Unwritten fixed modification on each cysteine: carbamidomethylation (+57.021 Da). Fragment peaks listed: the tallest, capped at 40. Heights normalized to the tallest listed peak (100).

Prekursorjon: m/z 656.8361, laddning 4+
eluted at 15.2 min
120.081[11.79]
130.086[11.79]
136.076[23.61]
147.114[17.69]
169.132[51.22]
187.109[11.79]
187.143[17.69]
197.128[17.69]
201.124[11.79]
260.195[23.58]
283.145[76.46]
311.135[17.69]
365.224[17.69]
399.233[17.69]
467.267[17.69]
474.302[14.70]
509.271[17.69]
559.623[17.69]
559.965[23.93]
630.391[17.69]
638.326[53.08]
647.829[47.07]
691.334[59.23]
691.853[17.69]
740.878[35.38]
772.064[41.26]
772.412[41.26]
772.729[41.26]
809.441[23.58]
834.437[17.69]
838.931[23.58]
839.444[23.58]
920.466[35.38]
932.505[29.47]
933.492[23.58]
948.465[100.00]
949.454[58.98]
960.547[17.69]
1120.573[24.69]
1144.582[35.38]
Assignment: YFPREPSAPVVSSSSTGEASKAEIK - 0.90
Chemical formula: C115H182N30O40
Calculated mass: 2623.3130 Da
Explained intensity: 61%
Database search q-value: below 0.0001
Peak identities:
120.081[11.79] = Imm-F
130.086[11.79] = y1-NH3
136.076[23.61] = Imm-Y
147.114[17.69] = y1
169.132[51.22] = internal PV-CO
187.109[11.79] = internal VS
187.143[17.69] = ?
197.128[17.69] = internal PV
201.124[11.79] = ?
260.195[23.58] = y2
283.145[76.46] = a2
311.135[17.69] = b2
365.224[17.69] = ?
399.233[17.69] = ?
467.267[17.69] = ?
474.302[14.70] = ?
509.271[17.69] = ?
559.623[17.69] = y17(3+)
559.965[23.93] = ?
630.391[17.69] = ?
638.326[53.08] = internal PREPSA
647.829[47.07] = y13(2+)
691.334[59.23] = y14(2+)
691.853[17.69] = ?
740.878[35.38] = y15(2+)
772.064[41.26] = y23(3+)
772.412[41.26] = ?
772.729[41.26] = ?
809.441[23.58] = ?
834.437[17.69] = ?
838.931[23.58] = y17(2+)
839.444[23.58] = ?
920.466[35.38] = ?
932.505[29.47] = y9
933.492[23.58] = ?
948.465[100.00] = b8
949.454[58.98] = ?
960.547[17.69] = ?
1120.573[24.69] = y11
1144.582[35.38] = b10

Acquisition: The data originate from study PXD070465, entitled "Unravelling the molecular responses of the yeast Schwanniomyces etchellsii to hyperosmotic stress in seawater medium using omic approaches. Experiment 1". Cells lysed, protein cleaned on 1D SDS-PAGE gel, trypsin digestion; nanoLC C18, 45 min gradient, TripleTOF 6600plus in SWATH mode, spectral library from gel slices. Sample details: organism: Schwanniomyces etchellsii; strain: CECT 11406; material: yeast cells. Digestion was done with trypsin. Note that the instrument was TripleTOF 6600+.